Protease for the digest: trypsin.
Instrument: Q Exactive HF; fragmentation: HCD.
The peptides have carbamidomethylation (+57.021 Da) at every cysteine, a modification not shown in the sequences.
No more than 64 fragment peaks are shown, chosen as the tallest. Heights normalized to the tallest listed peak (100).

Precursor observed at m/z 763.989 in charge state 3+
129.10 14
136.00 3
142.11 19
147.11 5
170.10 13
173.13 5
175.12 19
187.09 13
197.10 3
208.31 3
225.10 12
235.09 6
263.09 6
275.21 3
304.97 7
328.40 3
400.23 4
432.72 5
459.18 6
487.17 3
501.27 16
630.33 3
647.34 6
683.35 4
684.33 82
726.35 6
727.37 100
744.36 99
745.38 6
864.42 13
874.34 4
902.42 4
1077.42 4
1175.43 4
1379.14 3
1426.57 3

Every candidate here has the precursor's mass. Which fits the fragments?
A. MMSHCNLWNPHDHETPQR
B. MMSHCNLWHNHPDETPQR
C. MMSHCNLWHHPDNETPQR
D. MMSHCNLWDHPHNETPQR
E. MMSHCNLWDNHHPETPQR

The answer is E, MMSHCNLWDNHHPETPQR.

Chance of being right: 99%
Matched peaks:
  175.12 y1
  400.23 y3
  501.27 y4
  630.33 y5
  727.37 y6
  864.42 y7
  432.72 y7²⁺
  902.42 y14²⁺
  263.09 b2
  487.17 b4
  874.34 b7
  1175.43 b9
  235.09 a2
  459.18 a4